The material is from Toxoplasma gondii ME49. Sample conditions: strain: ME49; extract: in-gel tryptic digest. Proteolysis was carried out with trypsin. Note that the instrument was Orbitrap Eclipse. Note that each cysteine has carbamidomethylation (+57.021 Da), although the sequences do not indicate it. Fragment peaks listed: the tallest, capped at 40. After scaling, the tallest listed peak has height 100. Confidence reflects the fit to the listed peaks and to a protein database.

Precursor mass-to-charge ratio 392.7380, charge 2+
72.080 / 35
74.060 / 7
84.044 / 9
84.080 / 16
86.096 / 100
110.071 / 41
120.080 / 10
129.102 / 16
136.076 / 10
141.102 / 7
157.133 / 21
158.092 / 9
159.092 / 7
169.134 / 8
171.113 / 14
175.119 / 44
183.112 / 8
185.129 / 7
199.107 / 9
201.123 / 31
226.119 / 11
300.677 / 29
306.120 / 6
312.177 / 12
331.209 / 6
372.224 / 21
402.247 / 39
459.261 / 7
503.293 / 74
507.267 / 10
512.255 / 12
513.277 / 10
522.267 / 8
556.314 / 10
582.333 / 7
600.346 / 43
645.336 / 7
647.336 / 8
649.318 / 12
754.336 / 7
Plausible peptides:
  LAPTAGVR, 0.99
Mods: none | Formula: C34H61N11O10 | Explained intensity: 59% | Backbone bonds with an ion: 5 of 7 | Protein: Uncharacterized protein (TGME49_306190, A0A125YVN5) | Location: 309-316 | Stretches of unproven order: L1-A2, G6-V7
Peak labels:
72.080 / 35 <immonium V>
74.060 / 7 <immonium T>
84.044 / 9 <unknown>
84.080 / 16 <unknown>
86.096 / 100 <immonium L/I>
110.071 / 41 <unknown>
120.080 / 10 <unknown>
129.102 / 16 <unknown>
136.076 / 10 <unknown>
141.102 / 7 <unknown>
157.133 / 21 <a2>
158.092 / 9 <y1-NH3>
159.092 / 7 <unknown>
169.134 / 8 <unknown>
171.113 / 14 <int(PT-CO)>
175.119 / 44 <y1>
183.112 / 8 <unknown>
185.129 / 7 <b2>
199.107 / 9 <int(PT)>
201.123 / 31 <unknown>
226.119 / 11 <unknown>
300.677 / 29 <y6²⁺>
306.120 / 6 <unknown>
312.177 / 12 <unknown>
331.209 / 6 <y3>
372.224 / 21 <unknown>
402.247 / 39 <y4>
459.261 / 7 <unknown>
503.293 / 74 <y5>
507.267 / 10 <unknown>
512.255 / 12 <unknown>
513.277 / 10 <unknown>
522.267 / 8 <unknown>
556.314 / 10 <unknown>
582.333 / 7 <y6-H2O>
600.346 / 43 <y6>
645.336 / 7 <unknown>
647.336 / 8 <unknown>
649.318 / 12 <unknown>
754.336 / 7 <unknown>